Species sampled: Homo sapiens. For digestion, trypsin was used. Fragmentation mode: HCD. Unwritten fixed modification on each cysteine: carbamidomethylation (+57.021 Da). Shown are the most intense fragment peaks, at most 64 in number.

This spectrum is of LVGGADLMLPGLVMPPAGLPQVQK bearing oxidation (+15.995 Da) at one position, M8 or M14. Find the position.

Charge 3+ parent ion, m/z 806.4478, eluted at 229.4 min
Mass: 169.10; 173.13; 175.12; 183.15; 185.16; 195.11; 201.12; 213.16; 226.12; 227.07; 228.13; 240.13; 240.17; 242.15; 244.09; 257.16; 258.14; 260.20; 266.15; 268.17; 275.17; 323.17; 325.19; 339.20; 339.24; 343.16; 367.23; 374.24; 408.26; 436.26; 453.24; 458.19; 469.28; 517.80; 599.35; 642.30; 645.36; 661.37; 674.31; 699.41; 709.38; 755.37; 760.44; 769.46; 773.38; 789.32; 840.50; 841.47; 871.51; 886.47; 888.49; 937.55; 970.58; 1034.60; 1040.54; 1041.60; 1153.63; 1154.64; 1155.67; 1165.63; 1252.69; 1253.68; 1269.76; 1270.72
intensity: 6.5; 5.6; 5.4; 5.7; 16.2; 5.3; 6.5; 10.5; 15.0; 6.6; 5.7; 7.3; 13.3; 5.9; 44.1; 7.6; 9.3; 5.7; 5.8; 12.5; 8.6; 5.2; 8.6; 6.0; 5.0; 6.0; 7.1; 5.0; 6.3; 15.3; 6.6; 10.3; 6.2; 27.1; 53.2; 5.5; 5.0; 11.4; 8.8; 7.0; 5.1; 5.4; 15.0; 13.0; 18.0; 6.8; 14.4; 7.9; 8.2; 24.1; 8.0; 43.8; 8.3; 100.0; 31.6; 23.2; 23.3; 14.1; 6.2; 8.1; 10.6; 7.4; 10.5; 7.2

Compatible with b9 at 886.47, b11 at 1040.54 and b12 at 1153.63: M8. Not compatible: M14. M8 carries the modification: LVGGADLM[Oxidation]LPGLVMPPAGLPQVQK.

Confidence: very high, 99%
Explained peaks: y2 (275.17) | y3 (374.24) | y5 (599.35) | y7 (769.46) | y8 (840.50) | y9 (937.55) | y9(2+) (469.28) | y10 (1034.60) | y10(2+) (517.80) | b2 (213.16) | b8 (773.38) | b9 (886.47) | b11 (1040.54) | b12 (1153.63) | b13 (1252.69) | y2-H2O (257.16) | y2-NH3 (258.14) | b8-CH4SO (709.38) | b8-H2O (755.37) | a2 (185.16) | int(PA) (169.10) | int(PP) (195.11) | int(PQ) (226.12) | int(QV) (228.13) | int(AGL) (242.15) | int(GAD) (244.09) | int(PPA) (266.15) | int(LPG) (268.17) | int(PPAG) (323.17) | int(PQV) (325.19) | int(LPQ) (339.20) | int(PGLV) (367.23) | int(PPAGL) (436.26) | int(PQVQ) (453.24)